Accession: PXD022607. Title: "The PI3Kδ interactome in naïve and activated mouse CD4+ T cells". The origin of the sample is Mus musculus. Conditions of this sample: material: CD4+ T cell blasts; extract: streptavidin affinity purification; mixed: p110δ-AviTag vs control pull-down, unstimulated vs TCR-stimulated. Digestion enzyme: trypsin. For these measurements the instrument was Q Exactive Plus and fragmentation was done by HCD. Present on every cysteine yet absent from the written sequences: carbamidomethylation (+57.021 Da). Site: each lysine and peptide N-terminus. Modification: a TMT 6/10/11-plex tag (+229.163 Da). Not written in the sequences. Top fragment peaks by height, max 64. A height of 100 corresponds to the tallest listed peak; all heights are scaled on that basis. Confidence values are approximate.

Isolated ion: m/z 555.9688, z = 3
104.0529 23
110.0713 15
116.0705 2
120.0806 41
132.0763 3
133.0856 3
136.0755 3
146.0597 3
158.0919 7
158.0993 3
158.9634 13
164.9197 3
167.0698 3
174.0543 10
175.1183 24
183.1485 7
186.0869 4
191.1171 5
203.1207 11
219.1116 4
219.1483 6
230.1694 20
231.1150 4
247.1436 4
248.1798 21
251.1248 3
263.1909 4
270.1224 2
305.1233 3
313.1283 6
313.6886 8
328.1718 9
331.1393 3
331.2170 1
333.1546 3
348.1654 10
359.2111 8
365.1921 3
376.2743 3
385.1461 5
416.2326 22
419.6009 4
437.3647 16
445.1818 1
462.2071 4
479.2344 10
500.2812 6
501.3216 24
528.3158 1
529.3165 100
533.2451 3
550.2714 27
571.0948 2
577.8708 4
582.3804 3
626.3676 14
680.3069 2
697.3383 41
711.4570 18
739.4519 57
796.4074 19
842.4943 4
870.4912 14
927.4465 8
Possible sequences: {"EGLPLMVFANW(kyn)R": "90%"}
Modified residues: oxidation to kynurenine on W11; Precursor mass error: -3.9 ppm; Intensity explained: 76%; Backbone bonds with an ion: 11 of 11; Source protein: Acetyl-CoA carboxylase 1 (Acaca, Q5SWU9); Protein's organism: Mus musculus; Order not shown by the fragments: none
Interpreted peaks: 529.3165 -> b3; 739.4519 -> b5; 697.3383 -> y5; 120.0806 -> imm. F; 550.2714 -> y4; 175.1183 -> y1; 501.3216 -> a3; 104.0529 -> imm. M; 416.2326 -> b2; 230.1694 -> tag ion; 796.4074 -> y6; 711.4570 -> a5; 870.4912 -> b6; 626.3676 -> b4; 203.1207 -> int MV-CO; 348.1654 -> y2-NH3; 479.2344 -> y3; 927.4465 -> y7; 359.2111 -> b1; 158.0919 -> y1-NH3; 219.1483 -> int VF-CO; 191.1171 -> int FA-CO; 247.1436 -> int VF; 219.1116 -> int FA; 462.2071 -> y3-NH3; 842.4943 -> a6; 186.0869 -> int AN; 231.1150 -> int MV; 305.1233 -> int NW(kyn); 365.1921 -> y2; 533.2451 -> y4-NH3; 333.1546 -> int FAN; 680.3069 -> y5-NH3; 331.2170 -> a1